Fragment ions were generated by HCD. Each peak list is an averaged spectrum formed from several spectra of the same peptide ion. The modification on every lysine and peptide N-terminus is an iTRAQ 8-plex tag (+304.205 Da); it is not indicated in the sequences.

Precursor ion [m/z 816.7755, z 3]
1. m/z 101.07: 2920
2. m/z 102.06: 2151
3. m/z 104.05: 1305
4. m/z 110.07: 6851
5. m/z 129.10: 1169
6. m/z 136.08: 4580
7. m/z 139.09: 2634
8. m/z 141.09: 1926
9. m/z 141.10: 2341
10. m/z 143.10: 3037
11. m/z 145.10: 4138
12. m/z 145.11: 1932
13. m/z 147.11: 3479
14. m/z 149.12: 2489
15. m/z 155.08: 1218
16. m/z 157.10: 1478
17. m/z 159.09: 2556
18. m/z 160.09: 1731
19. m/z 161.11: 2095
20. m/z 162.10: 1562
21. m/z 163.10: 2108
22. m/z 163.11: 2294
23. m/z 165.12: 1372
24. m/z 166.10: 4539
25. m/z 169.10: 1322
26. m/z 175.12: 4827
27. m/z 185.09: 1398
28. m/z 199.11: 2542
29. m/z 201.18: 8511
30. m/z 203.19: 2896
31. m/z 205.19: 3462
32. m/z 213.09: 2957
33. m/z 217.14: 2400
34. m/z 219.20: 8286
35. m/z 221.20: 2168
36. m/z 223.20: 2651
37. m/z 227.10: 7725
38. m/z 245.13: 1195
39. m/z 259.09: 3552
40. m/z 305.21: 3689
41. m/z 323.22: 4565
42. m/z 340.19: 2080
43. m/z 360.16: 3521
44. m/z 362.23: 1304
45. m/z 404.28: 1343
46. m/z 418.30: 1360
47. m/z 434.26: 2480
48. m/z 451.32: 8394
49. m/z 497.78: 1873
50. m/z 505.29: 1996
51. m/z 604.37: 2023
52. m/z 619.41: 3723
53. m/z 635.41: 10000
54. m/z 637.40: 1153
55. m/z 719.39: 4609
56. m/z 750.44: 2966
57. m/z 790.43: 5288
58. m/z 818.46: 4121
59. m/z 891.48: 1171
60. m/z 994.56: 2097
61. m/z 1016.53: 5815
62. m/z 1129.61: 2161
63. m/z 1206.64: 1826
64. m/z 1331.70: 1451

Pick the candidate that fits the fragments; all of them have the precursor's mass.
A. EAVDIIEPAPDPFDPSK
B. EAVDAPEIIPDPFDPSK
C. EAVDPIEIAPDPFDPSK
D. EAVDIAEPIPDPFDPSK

B, that is, EAVDAPEIIPDPFDPSK.

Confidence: secure
Peaks accounted for:
mz,ion
635.41,y3
451.32,y1
1016.53,b7
790.43,b5
719.39,b4
305.21,cleaved tag
360.16,int DPF
750.44,y4
434.26,b1
1129.61,b8
102.06,imm. E
994.56,y6
340.19,int PEI
604.37,b3
505.29,b2
497.78,y6++
1206.64,y8